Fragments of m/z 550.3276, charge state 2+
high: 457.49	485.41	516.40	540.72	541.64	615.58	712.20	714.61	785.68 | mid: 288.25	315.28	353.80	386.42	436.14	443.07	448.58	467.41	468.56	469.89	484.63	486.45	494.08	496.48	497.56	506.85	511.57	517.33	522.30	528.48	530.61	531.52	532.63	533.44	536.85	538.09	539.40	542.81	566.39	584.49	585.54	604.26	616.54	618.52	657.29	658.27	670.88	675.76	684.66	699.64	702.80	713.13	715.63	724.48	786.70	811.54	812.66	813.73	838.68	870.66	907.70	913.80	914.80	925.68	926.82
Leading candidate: SVQAVVDLLR, 99%
Share of listed intensity explained: 59%; Backbone bonds with an ion: 8 of 9; Source protein: Uncharacterized protein (SELMODRAFT_445079, D8SFE9); Location: 1012-1021; Taxon: Selaginella moellendorffii; Measured neutral mass: 1098.641 Da; Stretches of unproven order: S1-V2
What each peak is: 457.49 (y8²⁺) | 541.64 (precursor-H2O²⁺) | 714.61 (y6) | 615.58 (y5) | 785.68 (y7) | 485.41 (b5) | 516.40 (y4) | 715.63 (y6+i) | 913.80 (y8) | 925.68 (b9) | 616.54 (y5+i) | 584.49 (b6) | 386.42 (b4) | 288.25 (y2) | 914.80 (y8+i) | 812.66 (b8) | 486.45 (b5+i) | 786.70 (y7+i) | 926.82 (b9+i) | 315.28 (b3) | 467.41 (b5-H2O) | 517.33 (y4+i) | 699.64 (b7) | 585.54 (b6+i) | 566.39 (b6-H2O) | 907.70 (b9-H2O)

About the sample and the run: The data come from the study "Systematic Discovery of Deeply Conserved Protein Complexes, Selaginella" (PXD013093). The origin of the sample is Selaginella moellendorffii. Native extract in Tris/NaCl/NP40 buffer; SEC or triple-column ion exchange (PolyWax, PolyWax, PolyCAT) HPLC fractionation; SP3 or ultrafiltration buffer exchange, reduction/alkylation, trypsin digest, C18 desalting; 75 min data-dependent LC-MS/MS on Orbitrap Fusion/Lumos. Enzyme: trypsin. The instrument used was Orbitrap Fusion Lumos. Fragment m/z values are accurate only to about 0.5.